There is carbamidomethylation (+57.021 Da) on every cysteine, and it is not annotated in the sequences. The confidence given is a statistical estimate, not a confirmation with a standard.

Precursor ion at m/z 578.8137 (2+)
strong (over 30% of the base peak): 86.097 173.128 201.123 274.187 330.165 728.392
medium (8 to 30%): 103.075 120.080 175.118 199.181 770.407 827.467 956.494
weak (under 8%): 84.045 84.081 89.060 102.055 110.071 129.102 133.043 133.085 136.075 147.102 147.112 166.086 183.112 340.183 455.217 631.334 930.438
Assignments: 175.118 is y1 | 274.187 is y2 | 631.334 is y5 | 728.392 is y6 | 827.467 is y7 | 956.494 is y8 | 201.123 is b2 | 330.165 is b3 | 183.112 is b2-H2O | 173.128 is a2 | 340.183 is int. PLE | 84.045 is imm E-H2O | 86.097 is imm L/I | 102.055 is imm E
Match: SLEVPLEDVR (confidence 99%)
Modifications: none | Chemical formula: C50H85N13O18 | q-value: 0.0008 | Order not fixed by the main ion series: S1-L2, L6-D8

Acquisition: The digest was prepared with trypsin. Run on Q Exactive Plus.